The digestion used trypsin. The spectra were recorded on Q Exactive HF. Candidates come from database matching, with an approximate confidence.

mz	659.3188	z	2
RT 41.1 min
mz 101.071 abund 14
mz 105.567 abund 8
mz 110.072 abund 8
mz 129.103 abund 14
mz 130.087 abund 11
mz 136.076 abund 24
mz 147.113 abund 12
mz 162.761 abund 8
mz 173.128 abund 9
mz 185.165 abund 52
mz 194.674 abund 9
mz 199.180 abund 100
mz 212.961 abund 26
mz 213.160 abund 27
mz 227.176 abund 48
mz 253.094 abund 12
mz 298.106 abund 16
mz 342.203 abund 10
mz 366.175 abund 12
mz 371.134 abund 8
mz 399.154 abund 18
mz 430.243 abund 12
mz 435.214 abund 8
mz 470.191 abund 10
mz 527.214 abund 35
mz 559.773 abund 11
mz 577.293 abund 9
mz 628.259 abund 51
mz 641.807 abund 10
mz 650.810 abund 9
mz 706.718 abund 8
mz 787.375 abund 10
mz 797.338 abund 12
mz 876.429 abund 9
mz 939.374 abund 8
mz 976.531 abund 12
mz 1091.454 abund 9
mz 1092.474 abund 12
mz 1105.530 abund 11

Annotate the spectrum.
147.11 = y1 +K, 298.11 = y2 +C(+47.98), 399.15 = y3 +T, 470.19 = y4 +A, 527.21 = y5 +G, 628.26 = y6 +T, 227.18 = b2 +II, 129.10 = y1-H2O, 130.09 = y1-NH3, 797.34 = y8-NH3, 199.18 = a2, 650.81 = precursor-NH3(2+), 136.08 = imm(Y)

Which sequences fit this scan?
* IIYGGSVTGATC(+47.98)K, 90%

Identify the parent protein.
Triosephosphate isomerase (TPI1, Q5E956), residues 207 to 219.

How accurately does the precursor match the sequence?
The theoretical value, m/z 659.3214, yields a relative error of -3.9 ppm.